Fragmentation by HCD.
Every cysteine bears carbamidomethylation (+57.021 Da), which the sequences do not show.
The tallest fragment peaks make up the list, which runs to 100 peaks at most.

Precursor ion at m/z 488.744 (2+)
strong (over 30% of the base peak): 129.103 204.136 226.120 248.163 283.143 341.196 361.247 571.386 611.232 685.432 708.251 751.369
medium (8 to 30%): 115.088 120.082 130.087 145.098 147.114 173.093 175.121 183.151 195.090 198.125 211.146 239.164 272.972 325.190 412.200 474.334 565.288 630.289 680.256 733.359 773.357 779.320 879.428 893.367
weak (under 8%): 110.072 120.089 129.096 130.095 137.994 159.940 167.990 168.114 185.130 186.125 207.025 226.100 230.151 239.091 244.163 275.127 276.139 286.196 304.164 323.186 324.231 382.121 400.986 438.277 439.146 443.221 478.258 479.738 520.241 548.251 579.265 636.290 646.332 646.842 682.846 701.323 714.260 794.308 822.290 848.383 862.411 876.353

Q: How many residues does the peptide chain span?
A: Its length is 8 residues.

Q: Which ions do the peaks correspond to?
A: 147.114 [y1]; 204.136 [y2]; 341.196 [y3]; 478.258 [y4]; 565.288 [y5]; 751.369 [y6]; 879.428 [y7]; 226.120 [b2]; 412.200 [b3]; 636.290 [b5]; 773.357 [b6]; 129.103 [y1-H2O]; 130.087 [y1-NH3]; 186.125 [y2-H2O]; 323.186 [y3-H2O]; 733.359 [y6-H2O]; 198.125 [a2]; 479.738 [parent-H2O 2+]; 110.072 [immonium H]

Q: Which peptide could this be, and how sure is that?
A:
1. PQWSHHGK	0.99